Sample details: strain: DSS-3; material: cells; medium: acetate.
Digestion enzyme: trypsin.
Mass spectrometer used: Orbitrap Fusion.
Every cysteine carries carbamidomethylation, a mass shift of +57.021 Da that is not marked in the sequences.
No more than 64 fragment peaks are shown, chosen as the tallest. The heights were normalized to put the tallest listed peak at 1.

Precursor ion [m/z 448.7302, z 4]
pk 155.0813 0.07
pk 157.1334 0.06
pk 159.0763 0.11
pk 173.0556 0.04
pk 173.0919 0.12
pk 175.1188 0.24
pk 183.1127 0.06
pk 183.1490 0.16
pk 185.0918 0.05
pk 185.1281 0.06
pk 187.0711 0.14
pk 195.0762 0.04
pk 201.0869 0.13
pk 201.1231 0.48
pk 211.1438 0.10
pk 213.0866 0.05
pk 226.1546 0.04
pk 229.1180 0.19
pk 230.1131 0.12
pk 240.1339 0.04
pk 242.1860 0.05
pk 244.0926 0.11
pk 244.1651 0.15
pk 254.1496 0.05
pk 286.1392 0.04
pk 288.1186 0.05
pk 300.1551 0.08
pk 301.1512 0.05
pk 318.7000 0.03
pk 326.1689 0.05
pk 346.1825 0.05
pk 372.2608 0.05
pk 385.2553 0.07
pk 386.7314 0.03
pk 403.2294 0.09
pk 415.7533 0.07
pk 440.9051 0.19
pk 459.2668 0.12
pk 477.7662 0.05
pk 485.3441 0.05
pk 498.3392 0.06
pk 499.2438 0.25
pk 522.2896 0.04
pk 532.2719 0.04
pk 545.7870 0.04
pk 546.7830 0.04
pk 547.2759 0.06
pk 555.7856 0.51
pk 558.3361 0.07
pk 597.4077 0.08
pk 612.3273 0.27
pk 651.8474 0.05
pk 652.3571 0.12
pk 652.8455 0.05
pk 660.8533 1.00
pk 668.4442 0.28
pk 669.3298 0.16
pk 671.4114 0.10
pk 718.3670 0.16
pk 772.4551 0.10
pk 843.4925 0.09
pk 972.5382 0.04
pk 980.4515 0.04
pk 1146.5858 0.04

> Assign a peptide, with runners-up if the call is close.
#1 AGDIDPLIGRDHEVER	very high, 99%

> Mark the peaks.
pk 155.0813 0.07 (?)
pk 157.1334 0.06 (?)
pk 159.0763 0.11 (?)
pk 173.0556 0.04 (internal-GD)
pk 173.0919 0.12 (?)
pk 175.1188 0.24 (y1)
pk 183.1127 0.06 (?)
pk 183.1490 0.16 (internal-PL-CO)
pk 185.0918 0.05 (internal-DP-CO)
pk 185.1281 0.06 (?)
pk 187.0711 0.14 (?)
pk 195.0762 0.04 (?)
pk 201.0869 0.13 (?)
pk 201.1231 0.48 (internal-DI-CO)
pk 211.1438 0.10 (internal-PL)
pk 213.0866 0.05 (internal-DP)
pk 226.1546 0.04 (?)
pk 229.1180 0.19 (internal-DI)
pk 230.1131 0.12 (?)
pk 240.1339 0.04 (?)
pk 242.1860 0.05 (?)
pk 244.0926 0.11 (b3)
pk 244.1651 0.15 (?)
pk 254.1496 0.05 (?)
pk 286.1392 0.04 (internal-GDI)
pk 288.1186 0.05 (?)
pk 300.1551 0.08 (?)
pk 301.1512 0.05 (?)
pk 318.7000 0.03 (?)
pk 326.1689 0.05 (internal-IDP)
pk 346.1825 0.05 (?)
pk 372.2608 0.05 (?)
pk 385.2553 0.07 (?)
pk 386.7314 0.03 (?)
pk 403.2294 0.09 (y3)
pk 415.7533 0.07 (?)
pk 440.9051 0.19 (y11^3)
pk 459.2668 0.12 (?)
pk 477.7662 0.05 (?)
pk 485.3441 0.05 (?)
pk 498.3392 0.06 (?)
pk 499.2438 0.25 (y8^2)
pk 522.2896 0.04 (?)
pk 532.2719 0.04 (y4)
pk 545.7870 0.04 (?)
pk 546.7830 0.04 (y9-H2O^2)
pk 547.2759 0.06 (y9-NH3^2)
pk 555.7856 0.51 (y9^2)
pk 558.3361 0.07 (?)
pk 597.4077 0.08 (?)
pk 612.3273 0.27 (y10^2)
pk 651.8474 0.05 (y11-H2O^2)
pk 652.3571 0.12 (?)
pk 652.8455 0.05 (?)
pk 660.8533 1.00 (y11^2)
pk 668.4442 0.28 (?)
pk 669.3298 0.16 (y5)
pk 671.4114 0.10 (?)
pk 718.3670 0.16 (y12^2)
pk 772.4551 0.10 (?)
pk 843.4925 0.09 (?)
pk 972.5382 0.04 (?)
pk 980.4515 0.04 (y8-NH3)
pk 1146.5858 0.04 (?)
Another precursor seems to contribute: ADLAEATGELKPK, 3+, precursor 448.25. Ions: b2 = 187.0711, y2 = 244.1651, b3 = 300.1551, y3 = 372.2608, y4 = 485.3441, y6 = 671.4114, y7 = 772.4551, y8 = 843.4925, y9 = 972.5382